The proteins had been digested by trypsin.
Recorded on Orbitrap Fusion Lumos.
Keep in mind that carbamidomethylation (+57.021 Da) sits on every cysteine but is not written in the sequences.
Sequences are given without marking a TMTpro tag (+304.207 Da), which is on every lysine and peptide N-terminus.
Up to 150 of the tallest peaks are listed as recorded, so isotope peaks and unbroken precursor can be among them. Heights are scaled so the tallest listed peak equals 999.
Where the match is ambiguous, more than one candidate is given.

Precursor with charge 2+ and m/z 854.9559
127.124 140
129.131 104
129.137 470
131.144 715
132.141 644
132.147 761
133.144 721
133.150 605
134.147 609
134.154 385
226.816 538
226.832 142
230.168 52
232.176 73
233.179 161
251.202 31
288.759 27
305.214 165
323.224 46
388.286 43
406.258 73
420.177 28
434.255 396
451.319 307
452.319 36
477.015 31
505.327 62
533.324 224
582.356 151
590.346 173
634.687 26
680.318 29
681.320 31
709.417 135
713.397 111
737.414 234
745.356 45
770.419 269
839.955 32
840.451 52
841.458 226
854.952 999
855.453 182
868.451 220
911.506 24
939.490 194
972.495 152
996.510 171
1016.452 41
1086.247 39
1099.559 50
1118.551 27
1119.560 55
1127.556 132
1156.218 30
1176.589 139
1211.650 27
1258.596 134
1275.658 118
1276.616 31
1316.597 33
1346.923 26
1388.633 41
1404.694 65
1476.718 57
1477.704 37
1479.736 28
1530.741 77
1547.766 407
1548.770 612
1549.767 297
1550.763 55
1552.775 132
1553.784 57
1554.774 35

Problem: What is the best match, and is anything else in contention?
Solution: EVGFMAGMMK 0.99

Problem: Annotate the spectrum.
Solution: tag reporter (127.124); tag reporter (129.131); tag reporter (129.137); tag reporter (131.144); tag reporter (132.141); tag reporter (132.147); tag reporter (133.144); tag reporter (133.150); tag reporter (134.147); tag reporter (134.154); cleaved tag (305.214); a1 (406.258); b1 (434.255); y1 (451.319); y1 iso1 (452.319); a2 (505.327); b2 (533.324); y2 (582.356); b3 (590.346); a4 (709.417); y3 (713.397); b4 (737.414); y4 (770.419); y5 (841.458); prec^2 (854.952); prec^2 iso1 (855.453); b5 (868.451); b6 (939.490); y6 (972.495); b7 (996.510); a8 (1099.559); y7 (1119.560); b8 (1127.556); y8 (1176.589); b9 (1258.596); y9 (1275.658)